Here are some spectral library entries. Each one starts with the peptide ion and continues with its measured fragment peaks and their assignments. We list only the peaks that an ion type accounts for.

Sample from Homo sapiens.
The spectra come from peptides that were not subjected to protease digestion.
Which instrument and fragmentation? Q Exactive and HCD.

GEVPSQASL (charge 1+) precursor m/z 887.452
70.066 | 88 [immonium P]
72.082 | 140 [immonium V]
86.097 | 112 [immonium L/I]
295.140 | 98 [internal PSQ-H2O]
313.150 | 257 [internal PSQ]
384.188 | 247 [internal PSQA]
418.229 | 58 [y4]
471.220 | 137 [internal PSQAS]
584.304 | 108 [y6-H2O]
585.288 | 70 [y6-NH3]
598.284 | 78 [b6]
602.315 | 999 [y6]
669.317 | 142 [b7]
701.377 | 91 [y7]
How sure: 0.90

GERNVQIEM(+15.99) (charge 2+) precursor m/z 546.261
84.045 | 63 [immonium E-H2O]
86.097 | 401 [immonium L/I]
102.055 | 107 [immonium E]
166.053 | 999 [y1]
215.140 | 56 [internal IE-CO]
243.134 | 48 [internal IE]
277.085 | 601 [y2-H2O]
295.096 | 197 [y2]
342.675 | 67 [b6^2]
343.170 | 55 [b3]
408.179 | 78 [y3]
528.286 | 78 [a5]
556.281 | 103 [b5]
656.344 | 60 [a6]
684.342 | 473 [b6]
769.431 | 414 [a7]
797.426 | 412 [b7]
898.474 | 103 [a8]
926.459 | 404 [b8]
How sure: 0.99